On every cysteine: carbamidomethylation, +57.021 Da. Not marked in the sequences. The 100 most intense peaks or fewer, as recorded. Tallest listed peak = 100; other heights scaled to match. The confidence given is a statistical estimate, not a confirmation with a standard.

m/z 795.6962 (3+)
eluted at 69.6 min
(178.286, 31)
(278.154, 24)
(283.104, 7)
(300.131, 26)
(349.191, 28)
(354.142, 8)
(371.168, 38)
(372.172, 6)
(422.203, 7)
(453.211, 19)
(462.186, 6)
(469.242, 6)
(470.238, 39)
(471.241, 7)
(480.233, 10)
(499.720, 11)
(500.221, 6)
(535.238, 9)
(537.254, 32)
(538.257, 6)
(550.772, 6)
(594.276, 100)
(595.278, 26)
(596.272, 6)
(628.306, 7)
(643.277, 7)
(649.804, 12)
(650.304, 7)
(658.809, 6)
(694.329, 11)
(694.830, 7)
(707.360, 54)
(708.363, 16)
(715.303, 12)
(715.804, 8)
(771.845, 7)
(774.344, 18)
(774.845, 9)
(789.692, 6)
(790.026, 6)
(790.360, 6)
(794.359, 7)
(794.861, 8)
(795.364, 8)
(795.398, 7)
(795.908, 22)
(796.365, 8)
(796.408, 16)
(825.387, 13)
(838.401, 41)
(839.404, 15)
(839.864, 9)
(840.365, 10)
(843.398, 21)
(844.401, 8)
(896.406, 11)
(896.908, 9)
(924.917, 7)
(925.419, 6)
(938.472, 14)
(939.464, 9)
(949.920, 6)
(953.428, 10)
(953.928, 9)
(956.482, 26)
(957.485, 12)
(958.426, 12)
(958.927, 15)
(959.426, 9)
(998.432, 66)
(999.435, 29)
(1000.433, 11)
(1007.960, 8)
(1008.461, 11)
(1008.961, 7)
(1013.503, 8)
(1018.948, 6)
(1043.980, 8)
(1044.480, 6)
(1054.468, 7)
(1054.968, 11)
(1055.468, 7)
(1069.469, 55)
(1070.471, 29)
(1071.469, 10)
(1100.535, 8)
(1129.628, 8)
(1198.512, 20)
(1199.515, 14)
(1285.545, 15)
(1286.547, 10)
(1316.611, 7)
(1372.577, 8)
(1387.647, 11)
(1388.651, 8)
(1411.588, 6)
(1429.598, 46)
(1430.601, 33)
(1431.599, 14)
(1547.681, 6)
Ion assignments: 278.15 y2, 349.19 y3, 480.23 y4, 537.25 y5, 594.28 y6, 707.36 y7, 838.40 y8, 998.43 y9, 499.72 y9(2+), 1069.47 y10, 535.24 y10(2+), 1198.51 y11, 1285.55 y12, 643.28 y12(2+), 1372.58 y13, 1429.60 y14, 715.30 y14(2+), 771.85 y15(2+), 958.43 y19(2+), 1007.96 y20(2+), 300.13 b3, 371.17 b4, 470.24 b5, 628.31 b7, 843.40 b9, 956.48 b10, 1013.50 b11, 1100.54 b12, 1316.61 b14, 1387.65 b15, 1547.68 b16, 1411.59 y14-18, 283.10 b3-17, 354.14 b4-17, 453.21 b5-17, 825.39 b9-18, 938.47 b10-18, 939.46 b10-17, 789.69 precursor-18(3+), 462.19 internal CMLG, 372.17 b4 13C, 471.24 b5 13C, 500.22 y9(2+) 13C, 538.26 y5 13C, 595.28 y6 13C, 708.36 y7 13C, 715.80 y14(2+) 13C, 790.03 precursor-18(3+) 13C, 790.36 precursor-18(3+) 13C2, 839.40 y8 13C, 844.40 b9 13C, 957.49 b10 13C, 958.93 y19(2+) 13C, 959.43 y19(2+) 13C2, 999.44 y9 13C, 1000.43 y9 13C2, 1008.46 y20(2+) 13C, 1008.96 y20(2+) 13C2, 1070.47 y10 13C, 1071.47 y10 13C2, 1199.52 y11 13C, 1286.55 y12 13C, 1388.65 b15 13C, 1430.60 y14 13C, 1431.60 y14 13C2
Candidate peptides:
1. NGQAVGTNTIGSSEACMLGGMAMK | 99%
Calculated monoisotopic mass: 2384.0593 Da
Precursor mass error: +3.1 ppm
Backbone bonds with an ion: 18 of 23
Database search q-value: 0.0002
Precursor neutral mass: 2384.067 Da
Order taken from the database: N1-Q3, G6-T7, N8-T9, M23-K24

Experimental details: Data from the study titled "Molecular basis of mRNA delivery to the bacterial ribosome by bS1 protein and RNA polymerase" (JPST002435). Biological source: Escherichia coli. Experimental condition: fraction: peptide SEC fraction 9. Proteolysis: trypsin. Spectra were acquired by HCD fragmentation; the instrument was Orbitrap Fusion Lumos.